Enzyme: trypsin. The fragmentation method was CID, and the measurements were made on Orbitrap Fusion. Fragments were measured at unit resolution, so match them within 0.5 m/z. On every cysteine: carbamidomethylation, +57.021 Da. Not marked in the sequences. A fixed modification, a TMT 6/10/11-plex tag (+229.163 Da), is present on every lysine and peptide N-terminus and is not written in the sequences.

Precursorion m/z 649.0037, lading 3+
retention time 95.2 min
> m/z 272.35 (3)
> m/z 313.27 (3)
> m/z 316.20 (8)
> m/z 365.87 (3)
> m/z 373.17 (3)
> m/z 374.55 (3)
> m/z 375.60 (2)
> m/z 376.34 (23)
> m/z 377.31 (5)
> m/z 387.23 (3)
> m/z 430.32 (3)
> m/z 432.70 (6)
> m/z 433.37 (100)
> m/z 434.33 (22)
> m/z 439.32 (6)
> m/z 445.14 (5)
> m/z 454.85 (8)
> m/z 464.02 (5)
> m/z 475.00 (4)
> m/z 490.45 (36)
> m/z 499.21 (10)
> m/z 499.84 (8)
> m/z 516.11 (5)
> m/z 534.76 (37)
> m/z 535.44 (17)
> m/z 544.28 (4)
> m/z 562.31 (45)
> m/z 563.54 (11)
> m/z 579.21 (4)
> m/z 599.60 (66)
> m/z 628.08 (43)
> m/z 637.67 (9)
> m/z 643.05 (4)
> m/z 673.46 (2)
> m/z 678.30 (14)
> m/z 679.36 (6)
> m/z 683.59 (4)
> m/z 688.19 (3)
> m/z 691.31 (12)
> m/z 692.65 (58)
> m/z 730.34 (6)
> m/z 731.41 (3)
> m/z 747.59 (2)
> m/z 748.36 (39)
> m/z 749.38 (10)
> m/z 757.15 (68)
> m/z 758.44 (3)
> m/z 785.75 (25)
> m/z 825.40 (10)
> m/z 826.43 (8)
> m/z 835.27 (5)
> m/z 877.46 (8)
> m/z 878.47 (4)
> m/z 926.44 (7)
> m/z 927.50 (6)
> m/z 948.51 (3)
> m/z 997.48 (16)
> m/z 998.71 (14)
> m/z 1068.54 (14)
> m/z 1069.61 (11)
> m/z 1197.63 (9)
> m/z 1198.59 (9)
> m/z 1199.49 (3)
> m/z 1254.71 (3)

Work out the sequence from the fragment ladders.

Neutral mass 1943.989 Da (precursor m/z 649.0037, 3+).

Stepping through the y ions from the C-terminus, beginning from water plus a proton (19.018):
y1 376.34: +357.32 = K(+229.16)
y2 433.37: +57.03 = G
y3 562.31: +128.94 = E
y4 691.31: +129.00 = E
y5 748.36: +57.05 = G
y6 877.46: +129.10 = E
y7 948.51: +71.05 = A
Subtract the last y ion from the whole peptide (MH+): 996.49 = an unread stretch

b ions in order from the N-terminus, measured from a proton (1.007):
b 579.21: +578.20 = a gap that fits W + Y, after taking off the terminal +229.16 (order open)
b 678.30: +99.09 = V
b 825.40: +147.10 = F
b 926.44: +101.04 = T
b 997.48: +71.04 = A
b 1068.54: +71.06 = A
b 1197.63: +129.09 = E
b 1254.71: +57.08 = G

Result: <gap 578.20>VFTAAEGEEGK, incomplete where a mass is shown.

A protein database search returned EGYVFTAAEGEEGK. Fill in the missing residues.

578.20: [TMT6plex]-EGY, 578.290 by calculation
The peptide's calculated mass is 1943.988 Da.

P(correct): 99%
Fragment annotation:
y2	433.37
b12²⁺	757.15
b9²⁺	599.60
b11²⁺	692.65
y3	562.31
b10²⁺	628.08
y5	748.36
b8²⁺	534.76
b7-H2O²⁺	490.45
y1	376.34
y2 iso1	434.33
b7	997.48
b4	678.30
b8	1068.54
y4	691.31
b8 iso1	1069.61
b7²⁺	499.21
b5	825.40
y5 iso1	749.38
b9	1197.63
y6	877.46
b6	926.44
b4 iso1	679.36
y5-H2O	730.34
y6²⁺	439.32
y1 iso1	377.31
b3	579.21
y6 iso1	878.47
y3-H2O	544.28
y7	948.51
b10	1254.71